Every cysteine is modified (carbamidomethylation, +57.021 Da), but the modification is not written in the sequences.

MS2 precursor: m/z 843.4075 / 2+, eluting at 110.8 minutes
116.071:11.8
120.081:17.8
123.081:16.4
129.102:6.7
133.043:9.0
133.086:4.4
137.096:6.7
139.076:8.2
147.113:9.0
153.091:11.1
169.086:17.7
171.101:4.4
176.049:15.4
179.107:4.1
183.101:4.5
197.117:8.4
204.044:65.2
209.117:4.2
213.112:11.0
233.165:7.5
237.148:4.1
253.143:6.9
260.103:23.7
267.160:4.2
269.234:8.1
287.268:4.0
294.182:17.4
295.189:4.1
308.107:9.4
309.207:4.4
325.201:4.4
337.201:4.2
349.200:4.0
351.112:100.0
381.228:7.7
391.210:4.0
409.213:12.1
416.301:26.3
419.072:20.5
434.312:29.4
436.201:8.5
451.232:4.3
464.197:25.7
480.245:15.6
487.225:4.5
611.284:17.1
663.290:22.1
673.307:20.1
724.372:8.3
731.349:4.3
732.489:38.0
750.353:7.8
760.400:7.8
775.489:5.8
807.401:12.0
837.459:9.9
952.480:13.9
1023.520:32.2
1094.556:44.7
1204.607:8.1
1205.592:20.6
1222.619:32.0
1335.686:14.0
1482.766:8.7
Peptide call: [Carbamyl]-CFIQAADLLMADFK (confident, 99%)
PTMs: carbamylation on the N-terminus
Monoisotopic mass: 1684.7953 Da
Error: +3.1 ppm
Taxon: Homo sapiens
Neutral mass: 1684.800 Da
Order not shown by the fragments: none
Annotation: 120.081 (imm(F)), 129.102 (y1-H2O), 133.043 (imm(C(cam))), 147.113 (y1), 176.049 (a1), 204.044 (b1), 294.182 (y2), 351.112 (b2), 409.213 (y3), 436.201 (a3), 464.197 (b3), 480.245 (y4), 611.284 (y5), 663.290 (b5), 724.372 (y6), 837.459 (y7), 952.480 (y8), 1023.520 (y9), 1094.556 (y10), 1204.607 (y11-H2O), 1205.592 (y11-NH3), 1222.619 (y11), 1335.686 (y12), 1482.766 (y13)

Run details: The sample was obtained from Homo sapiens. Sample conditions: strain: U2OS; treatment: hydroxyurea; time: 2 h; extract: His10-SUMO-2 conjugate purification (denaturing). Cleaved with trypsin. Fragmentation type: HCD.